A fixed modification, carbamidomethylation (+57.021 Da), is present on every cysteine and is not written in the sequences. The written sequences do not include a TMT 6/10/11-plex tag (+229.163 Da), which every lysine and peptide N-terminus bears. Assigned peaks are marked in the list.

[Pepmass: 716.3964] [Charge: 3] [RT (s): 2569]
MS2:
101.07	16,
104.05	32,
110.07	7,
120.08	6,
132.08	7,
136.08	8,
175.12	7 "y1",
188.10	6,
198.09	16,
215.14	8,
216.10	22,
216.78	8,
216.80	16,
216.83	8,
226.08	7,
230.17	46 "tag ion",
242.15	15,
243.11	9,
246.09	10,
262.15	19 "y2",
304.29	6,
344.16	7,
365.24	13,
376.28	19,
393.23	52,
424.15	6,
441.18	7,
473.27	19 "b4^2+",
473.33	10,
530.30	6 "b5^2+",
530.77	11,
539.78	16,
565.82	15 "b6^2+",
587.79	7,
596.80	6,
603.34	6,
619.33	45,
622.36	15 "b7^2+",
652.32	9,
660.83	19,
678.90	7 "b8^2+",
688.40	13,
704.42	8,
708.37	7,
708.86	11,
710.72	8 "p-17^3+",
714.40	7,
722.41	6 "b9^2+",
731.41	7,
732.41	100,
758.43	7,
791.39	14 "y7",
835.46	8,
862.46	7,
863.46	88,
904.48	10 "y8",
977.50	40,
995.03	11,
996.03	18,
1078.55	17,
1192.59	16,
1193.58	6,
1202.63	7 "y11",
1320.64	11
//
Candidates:
1. NEKDNALLSAIEESR 0.90
Molecular formula: C85[13C]8H157N23[15N]2O32; Error: +1.8 ppm; From protein: Nuclear pore complex protein Nup93 (Nup93, Q66HC5); Position in protein: 104-118; Residues whose order the peaks leave open: N1-D4, A10-E13

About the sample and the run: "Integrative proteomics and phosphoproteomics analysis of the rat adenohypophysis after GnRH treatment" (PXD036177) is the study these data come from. Source species: Rattus norvegicus. Digestion was done with trypsin. Run on Q Exactive HF, fragmented with HCD.